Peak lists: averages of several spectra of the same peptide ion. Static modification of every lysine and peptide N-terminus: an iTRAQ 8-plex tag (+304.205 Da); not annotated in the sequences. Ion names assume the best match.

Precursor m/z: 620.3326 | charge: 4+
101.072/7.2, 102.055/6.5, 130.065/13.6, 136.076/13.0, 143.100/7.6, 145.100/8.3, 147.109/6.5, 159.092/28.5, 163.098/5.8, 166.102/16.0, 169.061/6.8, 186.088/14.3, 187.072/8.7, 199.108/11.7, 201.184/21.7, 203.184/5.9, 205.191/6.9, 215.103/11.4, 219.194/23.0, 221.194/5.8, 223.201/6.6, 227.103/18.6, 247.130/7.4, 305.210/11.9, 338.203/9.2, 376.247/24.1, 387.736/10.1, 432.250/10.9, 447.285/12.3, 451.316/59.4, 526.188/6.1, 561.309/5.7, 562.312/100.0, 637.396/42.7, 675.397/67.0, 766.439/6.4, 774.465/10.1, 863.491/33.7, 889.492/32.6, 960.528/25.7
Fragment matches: 451.32 (y1 +K), 637.40 (y2 +W), 766.44 (y3 +E), 863.49 (y4 +P), 432.25 (y4++), 376.25 (b1 +A), 447.29 (b2 +A), 562.31 (b3 +D), 675.40 (b4 +L), 774.47 (b5 +V), 889.49 (b6 +D), 960.53 (b7 +A), 186.09 (internal GQ), 187.07 (internal AD), 199.11 (internal PE-CO), 215.10 (internal VD), 227.10 (internal PE), 101.07 (imm Q), 102.06 (imm E), 159.09 (imm W), 305.21 (tag ion)
Peptide matches:
1) AADLVDALGQENNPEWK, probability 99%
Monoisotopic mass: 2477.3012 Da; Explained intensity: 74%; Cleavages seen: 11 of 16; Protein: Respiratory nitrate reductase 1 alpha chain (narG, P09152); Protein positions: 358-374

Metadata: This one is from Escherichia coli. For these spectra the fragmentation method was HCD.